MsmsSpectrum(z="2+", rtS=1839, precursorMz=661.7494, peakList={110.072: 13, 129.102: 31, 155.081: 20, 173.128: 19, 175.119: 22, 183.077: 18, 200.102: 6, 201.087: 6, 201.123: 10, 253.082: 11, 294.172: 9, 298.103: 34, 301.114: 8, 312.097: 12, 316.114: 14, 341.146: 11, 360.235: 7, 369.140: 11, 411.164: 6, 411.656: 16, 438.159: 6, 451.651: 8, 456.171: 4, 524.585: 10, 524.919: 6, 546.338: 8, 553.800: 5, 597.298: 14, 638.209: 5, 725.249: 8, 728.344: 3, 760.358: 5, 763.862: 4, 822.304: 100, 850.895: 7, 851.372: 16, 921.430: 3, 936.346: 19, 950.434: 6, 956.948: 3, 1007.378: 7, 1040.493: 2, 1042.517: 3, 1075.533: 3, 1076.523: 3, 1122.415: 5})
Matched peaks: y1 175.119 | y7 725.249 | y8 822.304 | y8 2+ 411.656 | y9 936.346 | y10 1007.378 | y11 1122.415 | b2 201.087 | b3 316.114 | b2-H2O 183.077 | b3-H2O 298.103 | b4-H2O 369.140 | int DAN 301.114
Interpretation: EADANPS[-18.0106]CAGM[+15.9949]CR (60%)
Neutral mass: 1321.484 Da

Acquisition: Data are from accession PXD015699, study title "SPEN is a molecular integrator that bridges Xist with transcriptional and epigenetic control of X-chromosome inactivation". Sample source (organism): Mus musculus. Sample conditions: material: nuclear extract; extract: GFP-trap immunoprecipitate. Digestion: trypsin. Instrument: Q Exactive HF-X; fragmentation: HCD.